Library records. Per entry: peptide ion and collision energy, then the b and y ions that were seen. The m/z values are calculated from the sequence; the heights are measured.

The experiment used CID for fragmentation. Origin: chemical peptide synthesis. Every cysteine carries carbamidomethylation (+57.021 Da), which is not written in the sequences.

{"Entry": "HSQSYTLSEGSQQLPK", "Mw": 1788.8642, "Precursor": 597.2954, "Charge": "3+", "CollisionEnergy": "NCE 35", "m_z": [179.128, 225.098, 243.158, 244.166, 302.130, 307.187, 350.703, 352.654, 353.157, 357.250, 379.214, 409.196, 440.189, 443.735, 452.712, 485.308, 487.251, 517.233, 543.793, 545.744, 589.260, 594.317, 603.252, 613.367, 653.289, 700.399, 704.300, 717.318, 719.365, 757.420, 773.860, 783.394, 817.384, 822.387, 826.910, 886.463, 904.416, 973.495, 1033.458, 1086.579, 1090.480, 1177.512, 1187.627, 1305.571, 1433.629, 1546.713], "RelativeIntensity": [0.01, 0.01, 0.01, 0.25, 0.01, 0.01, 0.01, 0.01, 0.01, 0.08, 0.01, 0.05, 0.01, 0.07, 0.06, 0.04, 0.06, 0.03, 0.01, 0.05, 0.05, 0.01, 0.02, 0.03, 0.02, 0.05, 0.05, 0.17, 0.01, 0.17, 1.00, 0.01, 0.10, 0.05, 0.01, 0.05, 0.03, 0.04, 0.02, 0.01, 0.01, 0.01, 0.01, 0.01, 0.01, 0.01], "ann": ["y3++", "b2", "y4++", "y2", "b5++", "y5++", "y6++", "b6++", "b3", "y3", "y7++", "b7++", "b4", "y8++", "b8++", "y4", "y9++", "b9++", "y10++", "b10++", "b11++", "y11++", "b5", "y5", "b12++", "y6", "b6", "b13++", "y13++", "y7", "b14++", "y14++", "b7", "b15++", "y15++", "y8", "b8", "y9", "b9", "y10", "b10", "b11", "y11", "b12", "b13", "b14"]}

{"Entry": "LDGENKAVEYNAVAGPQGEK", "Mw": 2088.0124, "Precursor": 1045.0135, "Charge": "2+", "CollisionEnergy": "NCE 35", "m_z": [333.177, 415.182, 461.235, 485.751, 529.225, 558.288, 560.269, 567.283, 615.310, 617.291, 657.320, 681.338, 686.347, 728.357, 766.373, 785.415, 827.426, 837.926, 856.452, 902.447, 930.958, 956.468, 970.495, 971.961, 988.471, 1119.532, 1133.559, 1233.575, 1262.601, 1304.612, 1361.670, 1403.680, 1432.707, 1474.717, 1531.739, 1560.802, 1628.792, 1674.845, 1756.850, 1813.871, 1942.914], "RelativeIntensity": [0.03, 0.01, 0.01, 0.01, 0.03, 0.10, 0.01, 0.01, 0.36, 0.01, 0.09, 0.01, 0.45, 0.18, 0.01, 0.17, 0.25, 0.17, 0.17, 0.02, 1.00, 0.16, 0.26, 0.09, 0.04, 0.09, 0.42, 0.06, 0.62, 0.08, 0.45, 0.18, 0.44, 0.19, 0.06, 0.04, 0.01, 0.01, 0.04, 0.01, 0.01], "ann": ["y3", "b4", "y4", "y10++", "b5", "y5", "b10++", "y11++", "y6", "b11++", "b6", "y13++", "y7", "b7", "b15++", "y8", "b8", "y16++", "y9", "y17++", "y18++", "b9", "y10", "b19++", "y19++", "b10", "y11", "b11", "y12", "b12", "y13", "b13", "y14", "b14", "b15", "y15", "b16", "y16", "b17", "b18", "b19"]}

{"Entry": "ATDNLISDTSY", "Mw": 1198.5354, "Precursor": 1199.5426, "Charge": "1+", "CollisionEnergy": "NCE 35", "m_z": [370.161, 402.162, 485.188, 515.246, 572.220, 628.330, 685.304, 715.362, 798.388, 830.389, 912.431, 931.437, 1018.469, 1027.458, 1128.505], "RelativeIntensity": [0.01, 0.02, 0.01, 0.27, 0.04, 0.70, 0.29, 0.19, 0.15, 0.46, 0.06, 0.98, 1.00, 0.03, 0.04], "ann": ["y3", "b4", "y4", "b5", "y5", "b6", "y6", "b7", "y7", "b8", "y8", "b9", "b10", "y9", "y10"]}

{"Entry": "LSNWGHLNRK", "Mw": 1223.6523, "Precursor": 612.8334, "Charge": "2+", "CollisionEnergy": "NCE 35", "m_z": [201.123, 303.214, 315.166, 334.204, 348.167, 362.714, 404.709, 417.257, 455.754, 461.730, 501.246, 512.775, 530.341, 539.781, 556.291, 558.267, 667.400, 695.326, 724.421, 808.410, 910.501, 922.453, 1024.544, 1078.554, 1111.576], "RelativeIntensity": [0.02, 0.06, 0.09, 0.03, 0.01, 0.05, 0.01, 0.28, 0.20, 0.01, 0.11, 0.58, 0.46, 0.54, 0.75, 0.13, 0.50, 0.21, 1.00, 0.25, 0.28, 0.07, 0.08, 0.07, 0.02], "ann": ["b2", "y2", "b3", "y5++", "b6++", "y6++", "b7++", "y3", "y7++", "b8++", "b4", "y8++", "y4", "b9++", "y9++", "b5", "y5", "b6", "y6", "b7", "y7", "b8", "y8", "b9", "y9"]}

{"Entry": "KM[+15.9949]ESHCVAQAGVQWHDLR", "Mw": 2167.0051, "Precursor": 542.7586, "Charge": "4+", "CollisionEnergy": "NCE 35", "m_z": [175.119, 202.119, 210.429, 270.648, 276.138, 285.480, 288.203, 315.139, 320.474, 361.189, 363.160, 363.688, 386.839, 395.155, 403.230, 405.180, 405.846, 427.555, 427.717, 438.869, 444.689, 477.251, 480.207, 481.555, 492.212, 505.762, 513.921, 544.237, 559.607, 579.755, 588.618, 605.310, 608.266, 627.610, 629.271, 631.632, 640.828, 657.800, 665.305, 690.363, 721.829, 726.368, 770.378, 789.302, 814.869, 838.907, 854.427, 883.398, 888.370, 940.912, 953.495, 959.407, 997.454, 1010.517, 1081.554, 1087.466, 1158.503, 1209.612, 1314.593], "RelativeIntensity": [0.04, 0.01, 0.01, 0.07, 0.01, 0.01, 1.00, 0.11, 0.01, 0.01, 0.04, 0.10, 0.13, 0.33, 0.14, 0.06, 0.05, 0.06, 0.06, 0.04, 0.36, 0.04, 0.27, 0.05, 0.02, 0.23, 0.25, 0.01, 0.01, 0.17, 0.22, 0.16, 0.31, 0.81, 0.20, 0.05, 0.58, 0.14, 0.01, 0.34, 0.17, 0.27, 0.23, 0.01, 0.03, 0.02, 0.13, 0.01, 0.02, 0.01, 0.02, 0.02, 0.01, 0.04, 0.03, 0.01, 0.01, 0.01, 0.01], "ann": ["y1", "y3++", "b5+++", "y4++", "b2", "y6+++", "y2", "b5++", "b8+++", "y9+++", "b9+++", "y5++", "b10+++", "b6++", "y3", "b3", "b11+++", "y11+++", "y6++", "b12+++", "b7++", "y7++", "b8++", "b13+++", "b4", "y8++", "y13+++", "b9++", "y14+++", "b10++", "y15+++", "y10++", "b11++", "b16+++", "b5", "y16+++", "y11++", "b12++", "b17+++", "y12++", "b13++", "y5", "y13++", "b6", "b14++", "y14++", "y6", "b15++", "b7", "b16++", "y7", "b8", "b17++", "y8", "y9", "b9", "b10", "y10", "b12"]}

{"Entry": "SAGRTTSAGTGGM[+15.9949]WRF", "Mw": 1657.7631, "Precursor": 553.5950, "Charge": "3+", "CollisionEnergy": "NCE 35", "m_z": [159.076, 166.086, 216.098, 237.127, 287.651, 322.187, 328.155, 331.167, 356.665, 366.685, 372.199, 385.176, 395.196, 435.700, 445.720, 464.211, 473.247, 474.231, 502.741, 508.267, 543.245, 574.294, 576.259, 593.769, 644.293, 655.302, 661.326, 669.299, 712.324, 732.363, 747.349, 750.854, 769.345, 789.385, 870.393, 890.433, 927.414, 947.454, 998.451, 1004.476, 1085.483, 1151.511], "RelativeIntensity": [0.01, 0.08, 0.01, 0.02, 0.01, 0.10, 0.03, 0.02, 0.05, 0.06, 0.04, 0.09, 0.03, 0.10, 0.20, 0.13, 0.05, 0.11, 0.06, 0.21, 0.05, 0.07, 0.10, 0.04, 0.04, 0.11, 0.14, 0.06, 0.24, 0.27, 1.00, 0.07, 0.25, 0.08, 0.03, 0.05, 0.03, 0.02, 0.01, 0.01, 0.01, 0.01], "ann": ["b2", "y1", "b3", "b5++", "b6++", "y2", "y4++", "b7++", "y5++", "b8++", "b4", "y6++", "b9++", "y7++", "b10++", "y8++", "b5", "b11++", "b12++", "y3", "y10++", "b6", "b13++", "y11++", "y12++", "y4", "b7", "b14++", "y5", "b8", "b15++", "y14++", "y6", "b9", "y7", "b10", "y8", "b11", "y9", "b12", "y10", "b13"]}

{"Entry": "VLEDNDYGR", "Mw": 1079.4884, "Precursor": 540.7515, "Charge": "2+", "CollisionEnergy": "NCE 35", "m_z": [175.119, 213.160, 232.140, 312.640, 342.202, 370.154, 395.204, 434.675, 457.229, 491.217, 510.231, 571.272, 624.274, 686.299, 739.301, 849.362, 868.343, 906.384, 981.427], "RelativeIntensity": [0.01, 0.24, 0.06, 0.01, 0.06, 0.01, 0.11, 0.10, 0.06, 0.11, 0.07, 0.02, 0.09, 0.06, 0.28, 0.02, 1.00, 0.01, 0.04], "ann": ["y1", "b2", "y2", "y5++", "b3", "y6++", "y3", "y7++", "b4", "y8++", "y4", "b5", "y5", "b6", "y6", "b7", "y7", "b8", "y8"]}

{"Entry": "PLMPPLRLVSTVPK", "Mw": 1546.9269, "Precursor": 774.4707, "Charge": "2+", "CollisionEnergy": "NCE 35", "m_z": [244.166, 342.185, 343.234, 372.237, 403.241, 439.237, 444.282, 450.287, 459.783, 509.318, 531.314, 536.290, 552.834, 555.356, 603.882, 630.382, 649.374, 652.892, 669.402, 701.418, 725.944, 743.466, 805.475, 899.567, 918.559, 1012.651, 1017.628, 1104.660, 1109.704, 1205.708, 1206.757, 1304.776, 1337.797, 1401.829, 1450.881], "RelativeIntensity": [0.26, 0.05, 0.03, 0.01, 0.01, 0.01, 0.02, 0.01, 0.02, 0.02, 0.06, 0.01, 0.02, 0.01, 0.45, 0.04, 0.02, 0.05, 0.17, 0.04, 0.04, 0.08, 0.02, 0.01, 0.03, 0.01, 0.08, 0.03, 0.02, 0.08, 0.24, 1.00, 0.02, 0.01, 0.01], "ann": ["y2", "b3", "y3", "y7++", "b7++", "b4", "y4", "y8++", "b8++", "b9++", "y5", "b5", "b10++", "y10++", "y11++", "y6", "b6", "b12++", "y12++", "b13++", "y13++", "y7", "b7", "y8", "b8", "y9", "b9", "b10", "y10", "b11", "y11", "b12", "y12", "b13", "y13"]}